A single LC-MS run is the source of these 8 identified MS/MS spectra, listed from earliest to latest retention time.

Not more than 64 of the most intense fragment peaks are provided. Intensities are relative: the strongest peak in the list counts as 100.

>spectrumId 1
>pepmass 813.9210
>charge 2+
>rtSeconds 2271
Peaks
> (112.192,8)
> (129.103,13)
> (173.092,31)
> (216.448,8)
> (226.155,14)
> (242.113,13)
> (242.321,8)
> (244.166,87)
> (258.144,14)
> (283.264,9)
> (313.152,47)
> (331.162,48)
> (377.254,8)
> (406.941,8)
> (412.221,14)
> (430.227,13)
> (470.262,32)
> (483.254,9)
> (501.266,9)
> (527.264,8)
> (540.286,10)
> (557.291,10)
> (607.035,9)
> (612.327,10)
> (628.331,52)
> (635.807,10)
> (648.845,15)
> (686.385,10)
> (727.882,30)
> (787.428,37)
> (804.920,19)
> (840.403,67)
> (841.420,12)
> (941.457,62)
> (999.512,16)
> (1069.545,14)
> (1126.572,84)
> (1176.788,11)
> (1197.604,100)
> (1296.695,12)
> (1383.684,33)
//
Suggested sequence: TASAVAGKTPDASPEPK
Posterior probability: 99%
Formula: C69H115N19O26; Bond coverage: 11 of 16; Precursor neutral mass: 1625.827 Da
What each peak is: y1-18 = 129.10, b2 = 173.09, y2-18 = 226.16, b3-18 = 242.11, y2 = 244.17, int SAV = 258.14, b4-18 = 313.15, b4 = 331.16, b5-18 = 412.22, b5 = 430.23, y4 = 470.26, b6-18 = 483.25, b6 = 501.27, b12-17^2 = 527.26, b7-18 = 540.29, y5 = 557.29, y6 = 628.33, y13^2 = 648.85, b8 = 686.39, y15^2 = 727.88, b9 = 787.43, prec-18^2 = 804.92, y8 = 840.40, y9 = 941.46, b11 = 999.51, y10 = 1069.55, y11 = 1126.57, y12 = 1197.60, y13 = 1296.70, b15 = 1383.68

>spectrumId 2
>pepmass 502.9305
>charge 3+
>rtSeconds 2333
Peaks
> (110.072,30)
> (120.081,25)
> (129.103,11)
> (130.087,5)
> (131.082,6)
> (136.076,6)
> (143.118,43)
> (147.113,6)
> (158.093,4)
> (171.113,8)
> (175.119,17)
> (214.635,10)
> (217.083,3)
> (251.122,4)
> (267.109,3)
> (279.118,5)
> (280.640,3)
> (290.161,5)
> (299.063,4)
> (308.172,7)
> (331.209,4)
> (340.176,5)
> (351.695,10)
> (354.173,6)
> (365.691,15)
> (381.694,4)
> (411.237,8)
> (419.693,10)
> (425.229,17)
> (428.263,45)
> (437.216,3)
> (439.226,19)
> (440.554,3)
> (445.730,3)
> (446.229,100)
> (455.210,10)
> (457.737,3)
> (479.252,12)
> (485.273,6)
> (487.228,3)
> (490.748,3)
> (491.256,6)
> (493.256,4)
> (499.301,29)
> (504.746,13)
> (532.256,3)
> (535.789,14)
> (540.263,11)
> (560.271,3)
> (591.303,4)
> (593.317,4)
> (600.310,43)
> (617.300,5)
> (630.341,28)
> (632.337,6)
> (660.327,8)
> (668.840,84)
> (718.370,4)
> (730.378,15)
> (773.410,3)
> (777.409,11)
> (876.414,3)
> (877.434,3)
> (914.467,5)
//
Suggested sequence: AVHERHFMAPGVR
Posterior probability: 99%
Formula: C66H103N23O16S; Bond coverage: 12 of 12; Precursor neutral mass: 1505.770 Da
What each peak is: Imm-H = 110.07, Imm-F = 120.08, a2 = 143.12, y1-17 = 158.09, b2 = 171.11, y1 = 175.12, y4^2 = 214.64, int FM-28 = 251.12, int HE = 267.11, int FM = 279.12, b3-18 = 290.16, b3 = 308.17, y3 = 331.21, b6^2 = 365.69, y4-17 = 411.24, y4 = 428.26, b4 = 437.22, b7^2 = 439.23, y11^3 = 446.23, y8^2 = 457.74, y12^3 = 479.25, y5 = 499.30, b8^2 = 504.75, y9^2 = 535.79, b9^2 = 540.26, int HERH = 560.27, y10-18^2 = 591.30, b5 = 593.32, y10^2 = 600.31, b11^2 = 617.30, y6 = 630.34, y11-17^2 = 660.33, y11^2 = 668.84, y12^2 = 718.37, b6 = 730.38, y7 = 777.41, y8 = 914.47

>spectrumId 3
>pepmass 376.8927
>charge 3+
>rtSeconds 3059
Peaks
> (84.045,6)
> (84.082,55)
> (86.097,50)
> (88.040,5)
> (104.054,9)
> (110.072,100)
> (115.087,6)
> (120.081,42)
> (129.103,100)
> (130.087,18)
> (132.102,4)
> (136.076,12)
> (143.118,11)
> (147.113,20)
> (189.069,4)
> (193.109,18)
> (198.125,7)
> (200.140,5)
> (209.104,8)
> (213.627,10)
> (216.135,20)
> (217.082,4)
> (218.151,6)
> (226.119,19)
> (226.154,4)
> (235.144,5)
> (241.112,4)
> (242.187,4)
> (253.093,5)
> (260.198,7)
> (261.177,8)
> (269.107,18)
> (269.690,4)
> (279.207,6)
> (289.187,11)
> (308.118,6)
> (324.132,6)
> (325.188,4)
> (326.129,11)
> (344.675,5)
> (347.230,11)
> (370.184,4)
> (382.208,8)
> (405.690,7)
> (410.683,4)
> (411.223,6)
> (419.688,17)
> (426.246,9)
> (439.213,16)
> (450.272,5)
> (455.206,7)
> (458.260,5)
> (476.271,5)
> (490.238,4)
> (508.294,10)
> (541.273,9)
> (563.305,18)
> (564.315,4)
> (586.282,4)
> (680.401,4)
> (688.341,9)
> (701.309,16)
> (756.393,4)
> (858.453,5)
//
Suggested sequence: LKPQVSESKL
Posterior probability: 90%
Formula: C50H89N13O16; Bond coverage: 7 of 9; Precursor neutral mass: 1127.656 Da
What each peak is: Imm-E-18 = 84.05, Imm-K-17 = 84.08, Imm-L/I = 86.10, y1 = 132.10, b2 = 242.19, y2 = 260.20, y3 = 347.23, b4-17 = 450.27, y4-18 = 458.26, y4 = 476.27, y9^2 = 508.29, y5 = 563.31
Likely co-fragmented peptide: HMGLFDHAAK, 3+, precursor 376.19. Ions: y1 = 147.11, y2 = 218.15, b2 = 269.11, y3 = 289.19, b3 = 326.13, y4 = 426.25, b4 = 439.21, y5 = 541.27, b5 = 586.28, y6 = 688.34, b6 = 701.31, y8 = 858.45

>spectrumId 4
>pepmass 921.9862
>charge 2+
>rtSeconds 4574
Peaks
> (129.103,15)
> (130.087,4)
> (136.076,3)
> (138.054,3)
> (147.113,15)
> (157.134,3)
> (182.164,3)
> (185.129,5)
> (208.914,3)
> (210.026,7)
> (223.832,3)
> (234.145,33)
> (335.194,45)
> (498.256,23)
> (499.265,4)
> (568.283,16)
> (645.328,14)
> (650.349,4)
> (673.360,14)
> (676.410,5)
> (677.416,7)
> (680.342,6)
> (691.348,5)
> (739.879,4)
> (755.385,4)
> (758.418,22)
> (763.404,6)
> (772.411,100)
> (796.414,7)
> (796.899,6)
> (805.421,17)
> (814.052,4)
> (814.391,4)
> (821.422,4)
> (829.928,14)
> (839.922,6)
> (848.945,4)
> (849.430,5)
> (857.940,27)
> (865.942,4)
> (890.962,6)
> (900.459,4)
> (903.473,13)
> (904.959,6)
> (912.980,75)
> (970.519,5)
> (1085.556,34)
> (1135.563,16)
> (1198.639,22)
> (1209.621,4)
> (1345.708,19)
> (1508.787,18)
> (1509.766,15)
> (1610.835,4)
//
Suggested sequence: IADGTVKREDIFYTSK
Posterior probability: 99%
Formula: C82H131N21O27; Bond coverage: 9 of 15; Precursor neutral mass: 1841.958 Da
What each peak is: y1-18 = 129.10, y1-17 = 130.09, Imm-Y = 136.08, y1 = 147.11, a2 = 157.13, b2 = 185.13, y2 = 234.15, y3 = 335.19, y4 = 498.26, y5 = 645.33, b12^2 = 673.36, y6 = 758.42, y13-18^2 = 763.40, y13^2 = 772.41, b14-18^2 = 796.41, b14-17^2 = 796.90, b14^2 = 805.42, y14-17^2 = 821.42, y14^2 = 829.93, b15-18^2 = 839.92, b15^2 = 848.95, prec-18^2 = 912.98, b9 = 970.52, b10 = 1085.56, b11 = 1198.64, b12 = 1345.71, b13 = 1508.79

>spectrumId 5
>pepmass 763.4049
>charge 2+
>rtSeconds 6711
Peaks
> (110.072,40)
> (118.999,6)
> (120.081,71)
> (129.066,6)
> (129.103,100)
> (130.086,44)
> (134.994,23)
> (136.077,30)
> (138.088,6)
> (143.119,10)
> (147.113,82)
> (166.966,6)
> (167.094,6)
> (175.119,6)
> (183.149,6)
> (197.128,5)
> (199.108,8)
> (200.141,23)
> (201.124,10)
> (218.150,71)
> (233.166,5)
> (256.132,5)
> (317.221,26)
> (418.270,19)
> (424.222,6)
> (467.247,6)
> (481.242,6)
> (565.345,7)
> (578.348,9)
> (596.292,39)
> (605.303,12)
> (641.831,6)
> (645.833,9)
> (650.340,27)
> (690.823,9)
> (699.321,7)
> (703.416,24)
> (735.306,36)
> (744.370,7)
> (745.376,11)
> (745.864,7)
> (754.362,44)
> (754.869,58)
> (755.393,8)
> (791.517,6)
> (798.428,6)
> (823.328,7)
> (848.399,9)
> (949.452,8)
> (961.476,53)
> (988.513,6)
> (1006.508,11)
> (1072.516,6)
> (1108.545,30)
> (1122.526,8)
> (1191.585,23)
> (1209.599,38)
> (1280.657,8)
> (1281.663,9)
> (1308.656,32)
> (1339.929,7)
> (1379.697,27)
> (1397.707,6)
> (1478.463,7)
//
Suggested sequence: YNREGDLLFTVAK
Posterior probability: 99%
Formula: C69H108N18O21; Bond coverage: 7 of 12; Precursor neutral mass: 1524.795 Da
What each peak is: Imm-F = 120.08, y1-18 = 129.10, y1-17 = 130.09, Imm-Y = 136.08, y1 = 147.11, y2-18 = 200.14, y2-17 = 201.12, y2 = 218.15, y3 = 317.22, y4 = 418.27, b8^2 = 481.24, y5 = 565.35, b10-18^2 = 596.29, b10^2 = 605.30, b11-18^2 = 645.83, b6 = 735.31, y7 = 791.52, b7 = 848.40, b8 = 961.48, b9 = 1108.55, b10-18 = 1191.59, b10 = 1209.60, b11 = 1308.66, b12 = 1379.70

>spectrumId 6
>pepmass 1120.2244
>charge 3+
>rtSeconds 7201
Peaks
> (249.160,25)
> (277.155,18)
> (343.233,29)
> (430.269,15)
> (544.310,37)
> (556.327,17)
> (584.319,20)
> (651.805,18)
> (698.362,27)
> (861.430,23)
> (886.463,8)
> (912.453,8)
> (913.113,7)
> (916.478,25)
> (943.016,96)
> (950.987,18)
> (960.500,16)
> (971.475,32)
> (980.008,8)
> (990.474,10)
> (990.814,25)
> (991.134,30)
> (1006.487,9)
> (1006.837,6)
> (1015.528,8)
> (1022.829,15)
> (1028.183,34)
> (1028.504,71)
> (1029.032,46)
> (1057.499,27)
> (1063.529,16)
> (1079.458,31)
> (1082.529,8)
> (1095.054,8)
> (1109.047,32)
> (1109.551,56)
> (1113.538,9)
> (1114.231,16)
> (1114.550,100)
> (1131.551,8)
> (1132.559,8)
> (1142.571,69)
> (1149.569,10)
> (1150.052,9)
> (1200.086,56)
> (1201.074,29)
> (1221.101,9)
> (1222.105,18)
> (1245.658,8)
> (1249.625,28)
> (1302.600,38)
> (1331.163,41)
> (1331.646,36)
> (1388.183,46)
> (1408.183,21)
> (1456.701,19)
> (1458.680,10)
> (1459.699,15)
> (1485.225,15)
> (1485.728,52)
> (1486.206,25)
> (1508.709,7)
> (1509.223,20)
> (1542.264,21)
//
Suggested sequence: LYLGHNYVTAIRNQQEGVC(+57.02)PEGSIDNSPVK
Posterior probability: 99%
Formula: C145H228N42O48S; Bond coverage: 19 of 29; Precursor neutral mass: 3357.651 Da
What each peak is: a2 = 249.16, b2 = 277.16, y3 = 343.23, y4 = 430.27, y5 = 544.31, a5 = 556.33, b5 = 584.32, y12^2 = 651.81, b6 = 698.36, b7 = 861.43, b15^2 = 886.46, y9 = 916.48, b16^2 = 950.99, b8 = 960.50, y27^3 = 990.47, y27^3+i = 990.81, y10-17 = 1028.50, b18^2 = 1029.03, y19^2 = 1057.50, y29^3 = 1082.53, b19^2 = 1109.05, b19^2+i = 1109.55, prec-18^3 = 1114.23, prec-17^3 = 1114.55, b10 = 1132.56, y11 = 1142.57, y21^2 = 1149.57, y22^2 = 1200.09, b21^2 = 1222.11, b11 = 1245.66, y23^2 = 1249.63, y12 = 1302.60, y24^2 = 1331.16, y25^2 = 1388.18, b25^2 = 1408.18, y26^2 = 1456.70, y14 = 1458.68, y27^2 = 1485.23, b27^2 = 1508.71, b27^2+i = 1509.22

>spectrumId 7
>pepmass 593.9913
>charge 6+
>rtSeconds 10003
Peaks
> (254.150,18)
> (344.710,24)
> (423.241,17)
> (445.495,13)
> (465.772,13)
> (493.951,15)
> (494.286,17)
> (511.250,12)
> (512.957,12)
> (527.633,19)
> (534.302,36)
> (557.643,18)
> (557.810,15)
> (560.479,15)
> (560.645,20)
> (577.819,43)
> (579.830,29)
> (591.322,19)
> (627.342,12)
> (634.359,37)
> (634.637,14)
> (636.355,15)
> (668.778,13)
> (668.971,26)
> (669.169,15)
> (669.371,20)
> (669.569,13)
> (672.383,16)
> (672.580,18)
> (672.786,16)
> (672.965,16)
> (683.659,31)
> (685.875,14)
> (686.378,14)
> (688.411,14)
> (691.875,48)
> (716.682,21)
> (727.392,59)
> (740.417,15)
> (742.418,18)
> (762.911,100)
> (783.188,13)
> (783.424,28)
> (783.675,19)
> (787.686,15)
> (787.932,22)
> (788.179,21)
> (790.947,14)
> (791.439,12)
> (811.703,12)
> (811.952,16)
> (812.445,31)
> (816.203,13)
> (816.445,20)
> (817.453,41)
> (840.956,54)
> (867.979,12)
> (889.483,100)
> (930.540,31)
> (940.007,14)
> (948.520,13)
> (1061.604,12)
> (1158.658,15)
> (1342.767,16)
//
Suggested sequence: NSPLVSRLTLYDIAHTPGVAADLSHIETRANVK
Posterior probability: 90%
Formula: C156H256N46O49; Bond coverage: 14 of 32; Precursor neutral mass: 3557.904 Da
What each peak is: int PGV = 254.15, y6^2 = 344.71, y11^3 = 423.24, y8^2 = 465.77, int PGVAAD = 511.25, y9^2 = 534.30, y31^6 = 560.48, y31^6+i = 560.65, y10^2 = 577.82, y11^2 = 634.36, y6 = 688.41, y12^2 = 691.88, y13^2 = 727.39, y14^2 = 762.91, y15^2 = 812.45, y7 = 817.45, b15^2 = 840.96, y17^2 = 889.48, y8 = 930.54, b17^2 = 940.01

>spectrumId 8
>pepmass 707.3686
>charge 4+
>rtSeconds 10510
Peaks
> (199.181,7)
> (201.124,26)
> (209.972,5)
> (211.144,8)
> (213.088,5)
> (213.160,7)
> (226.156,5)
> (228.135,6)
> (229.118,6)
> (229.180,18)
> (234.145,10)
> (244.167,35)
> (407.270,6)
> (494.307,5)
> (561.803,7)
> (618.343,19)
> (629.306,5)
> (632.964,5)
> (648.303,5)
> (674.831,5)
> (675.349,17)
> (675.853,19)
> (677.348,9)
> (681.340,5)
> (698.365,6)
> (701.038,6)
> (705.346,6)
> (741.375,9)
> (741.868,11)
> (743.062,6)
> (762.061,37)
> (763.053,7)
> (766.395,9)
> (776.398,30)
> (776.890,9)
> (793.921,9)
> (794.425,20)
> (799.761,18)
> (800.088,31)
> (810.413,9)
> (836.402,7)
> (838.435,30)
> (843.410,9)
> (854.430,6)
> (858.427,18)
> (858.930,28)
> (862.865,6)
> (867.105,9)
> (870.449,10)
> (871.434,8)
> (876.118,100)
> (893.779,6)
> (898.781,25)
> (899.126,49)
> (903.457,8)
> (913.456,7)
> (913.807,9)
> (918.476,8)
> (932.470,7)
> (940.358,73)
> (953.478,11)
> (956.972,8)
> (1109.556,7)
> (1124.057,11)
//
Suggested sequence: SLNDLGLRELYAMDISRAPSATAFSK
Posterior probability: 90%
Formula: C123H200N34O40S; Bond coverage: 12 of 25; Precursor neutral mass: 2825.445 Da
What each peak is: b2 = 201.12, y2 = 234.15, y11^2 = 561.80, y12^2 = 618.34, y13^2 = 675.85, y14^2 = 741.38, y20^3 = 743.06, y21^3 = 762.06, y15^2 = 776.89, y22^3 = 799.76, y16^2 = 858.43, y16^2+i = 858.93, y24^3 = 876.12, y25^3 = 913.81

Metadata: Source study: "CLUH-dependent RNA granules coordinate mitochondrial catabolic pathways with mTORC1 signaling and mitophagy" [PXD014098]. Sample species: Mus musculus. Experimental condition: material: primary hepatocytes; genotype: liver-specific Cluh knockout. Peptides were produced with trypsin as the protease. Setup: Q Exactive, HCD.